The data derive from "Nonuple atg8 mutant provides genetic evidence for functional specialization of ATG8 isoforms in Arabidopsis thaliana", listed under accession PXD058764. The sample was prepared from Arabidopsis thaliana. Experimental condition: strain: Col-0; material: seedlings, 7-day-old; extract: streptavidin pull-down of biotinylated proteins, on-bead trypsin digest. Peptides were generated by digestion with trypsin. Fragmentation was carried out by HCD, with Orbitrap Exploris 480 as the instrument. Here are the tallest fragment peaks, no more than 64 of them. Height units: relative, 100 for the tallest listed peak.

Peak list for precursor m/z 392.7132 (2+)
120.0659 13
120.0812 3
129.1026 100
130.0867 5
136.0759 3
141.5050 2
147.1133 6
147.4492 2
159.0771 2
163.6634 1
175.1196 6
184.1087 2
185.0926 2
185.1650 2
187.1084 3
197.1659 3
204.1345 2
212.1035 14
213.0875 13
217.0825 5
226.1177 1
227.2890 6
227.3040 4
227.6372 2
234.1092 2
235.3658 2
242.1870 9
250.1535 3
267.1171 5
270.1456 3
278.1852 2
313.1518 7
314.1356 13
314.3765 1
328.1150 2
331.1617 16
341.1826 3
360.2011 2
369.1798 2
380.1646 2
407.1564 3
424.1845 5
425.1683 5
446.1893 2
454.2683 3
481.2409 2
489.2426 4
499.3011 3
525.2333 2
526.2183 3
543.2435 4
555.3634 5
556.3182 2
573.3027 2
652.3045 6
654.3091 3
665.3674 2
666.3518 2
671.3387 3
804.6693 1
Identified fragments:
120.0659,y1
217.0825,y2-NH3
227.6372,b4²⁺
234.1092,y2
242.1870,b2
313.1518,y3-H2O
314.1356,y3-NH3
331.1617,y3
341.1826,KPD internal
424.1845,PDPN internal
446.1893,y4
454.2683,b4
525.2333,y5-H2O
526.2183,y5-NH3
543.2435,y5
654.3091,y6-NH3
665.3674,b6
671.3387,y6
Ranked matches:
1. LKPDPNT, 99%
Modified residues: none
Chemical formula: C34H57N9O12
Mass error: -1.0 ppm
Bond coverage: 6 of 6
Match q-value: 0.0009
Protein match: Albumin (ALB, P02769)
Position in protein: 139-145
Residues the ladder does not order: none